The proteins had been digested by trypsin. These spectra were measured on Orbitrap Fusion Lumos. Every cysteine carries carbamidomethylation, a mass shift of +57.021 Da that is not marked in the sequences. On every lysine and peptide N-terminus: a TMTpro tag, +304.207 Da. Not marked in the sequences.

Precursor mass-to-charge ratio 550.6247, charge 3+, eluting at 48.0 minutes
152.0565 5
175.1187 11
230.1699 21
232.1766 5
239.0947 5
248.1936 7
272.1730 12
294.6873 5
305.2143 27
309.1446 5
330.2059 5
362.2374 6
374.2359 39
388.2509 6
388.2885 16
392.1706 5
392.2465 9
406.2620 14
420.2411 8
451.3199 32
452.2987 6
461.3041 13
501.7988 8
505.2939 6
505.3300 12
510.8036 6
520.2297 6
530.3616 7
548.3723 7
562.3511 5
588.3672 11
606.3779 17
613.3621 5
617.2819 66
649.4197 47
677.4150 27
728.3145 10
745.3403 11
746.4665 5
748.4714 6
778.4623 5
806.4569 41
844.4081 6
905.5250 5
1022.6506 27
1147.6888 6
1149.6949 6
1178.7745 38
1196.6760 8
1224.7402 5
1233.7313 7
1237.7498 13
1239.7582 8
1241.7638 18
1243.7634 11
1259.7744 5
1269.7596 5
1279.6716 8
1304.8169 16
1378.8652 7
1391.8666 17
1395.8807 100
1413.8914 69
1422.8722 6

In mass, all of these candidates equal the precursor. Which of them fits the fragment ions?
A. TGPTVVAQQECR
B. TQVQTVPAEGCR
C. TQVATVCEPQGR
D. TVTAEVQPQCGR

It is D, TVTAEVQPQCGR.

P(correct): 0.99
Ion assignments: y1 at 175.1187, tag ion at 305.2143, y5^2 at 309.1446, y3 at 392.1706, b1 at 406.2620, b2 at 505.3300, y4 at 520.2297, b3-H2O at 588.3672, b3 at 606.3779, y5 at 617.2819, a4 at 649.4197, b4 at 677.4150, y6-NH3 at 728.3145, y6 at 745.3403, a5 at 778.4623, b5 at 806.4569, y7 at 844.4081, b6 at 905.5250